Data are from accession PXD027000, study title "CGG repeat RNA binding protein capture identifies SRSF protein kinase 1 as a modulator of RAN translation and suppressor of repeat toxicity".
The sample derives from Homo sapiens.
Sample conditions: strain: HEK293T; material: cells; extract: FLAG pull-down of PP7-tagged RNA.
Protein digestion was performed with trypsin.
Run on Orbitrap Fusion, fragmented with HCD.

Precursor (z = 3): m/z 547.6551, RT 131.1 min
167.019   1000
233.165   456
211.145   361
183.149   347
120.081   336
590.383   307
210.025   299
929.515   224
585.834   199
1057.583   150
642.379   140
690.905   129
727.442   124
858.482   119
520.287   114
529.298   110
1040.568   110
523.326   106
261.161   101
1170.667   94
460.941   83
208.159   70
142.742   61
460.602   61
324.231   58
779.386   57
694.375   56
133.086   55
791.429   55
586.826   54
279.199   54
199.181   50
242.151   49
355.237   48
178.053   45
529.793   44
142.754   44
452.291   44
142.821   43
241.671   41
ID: LFPLIQAMHPTLAGK[Label:2H(4)] (prob. 99%)
Elemental formula: C77H121[2H]4N19O18S; Theoretical neutral mass: 1639.9422 Da; Precursor mass error: +0.8 ppm
Fragment ions:
167.019   1000 "?"
233.165   456 "a2"
211.145   361 "int PL"
183.149   347 "int PL-CO"
120.081   336 "imm F"
590.383   307 "y6"
210.025   299 "?"
929.515   224 "y9"
585.834   199 "y11²⁺"
1057.583   150 "y10"
642.379   140 "y12²⁺"
690.905   129 "y13²⁺"
727.442   124 "y7"
858.482   119 "y8"
520.287   114 "y10-H2O²⁺"
529.298   110 "y10²⁺"
1040.568   110 "y10-NH3"
523.326   106 "int PLIQA"
261.161   101 "b2"
1170.667   94 "y11"
460.941   83 "y13³⁺"
208.159   70 "y2"
142.742   61 "?"
460.602   61 "?"
324.231   58 "int PLI"
779.386   57 "?"
694.375   56 "?"
133.086   55 "?"
791.429   55 "?"
586.826   54 "?"
279.199   54 "y3"
199.181   50 "?"
242.151   49 "int IQ"
355.237   48 "int LIQ"
178.053   45 "?"
529.793   44 "?"
142.754   44 "?"
452.291   44 "int PLIQ"
142.821   43 "?"
241.671   41 "?"